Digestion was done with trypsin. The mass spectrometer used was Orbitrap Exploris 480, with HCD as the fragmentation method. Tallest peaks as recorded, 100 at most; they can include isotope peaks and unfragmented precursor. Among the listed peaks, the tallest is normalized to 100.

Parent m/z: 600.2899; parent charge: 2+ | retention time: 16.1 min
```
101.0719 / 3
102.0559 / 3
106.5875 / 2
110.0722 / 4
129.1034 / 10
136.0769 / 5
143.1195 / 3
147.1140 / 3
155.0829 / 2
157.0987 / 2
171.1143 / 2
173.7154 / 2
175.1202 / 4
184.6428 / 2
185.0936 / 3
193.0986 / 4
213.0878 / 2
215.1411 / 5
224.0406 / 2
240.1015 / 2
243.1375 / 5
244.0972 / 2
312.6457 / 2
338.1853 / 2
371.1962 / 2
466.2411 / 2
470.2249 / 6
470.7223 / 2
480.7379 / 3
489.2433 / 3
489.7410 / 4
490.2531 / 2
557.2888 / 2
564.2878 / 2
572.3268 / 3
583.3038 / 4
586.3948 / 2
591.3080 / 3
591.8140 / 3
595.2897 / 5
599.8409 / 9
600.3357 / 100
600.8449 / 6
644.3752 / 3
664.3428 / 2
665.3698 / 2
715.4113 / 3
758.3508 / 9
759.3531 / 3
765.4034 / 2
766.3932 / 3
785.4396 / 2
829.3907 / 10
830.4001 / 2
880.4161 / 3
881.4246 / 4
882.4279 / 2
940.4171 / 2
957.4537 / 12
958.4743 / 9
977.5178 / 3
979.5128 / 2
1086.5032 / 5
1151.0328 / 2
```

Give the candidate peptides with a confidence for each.
* IEQAYEQYR (confidence 99%)

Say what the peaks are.
immonium Q (101.0719); immonium E (102.0559); immonium Y (136.0769); y1 (175.1202); a2 (215.1411); b2 (243.1375); y2 (338.1853); b3 (371.1962); y3 (466.2411); y7-H2O^2+ (470.2249); y7-H2O^2+ isotope (470.7223); y4 (595.2897); y5 (758.3508); y5 isotope (759.3531); y6 (829.3907); y6 isotope (830.4001); y7-NH3 (940.4171); y7 (957.4537); y8 (1086.5032)

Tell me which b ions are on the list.
b2 and b3.

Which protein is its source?
Glycine--tRNA ligase beta subunit (glyS, A0A1M6A5V4, Desulfofundulus thermosubterraneus), residues 506 to 514.

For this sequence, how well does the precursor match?
The calculated m/z equals 600.2882; accordingly, the error equals +2.8 ppm.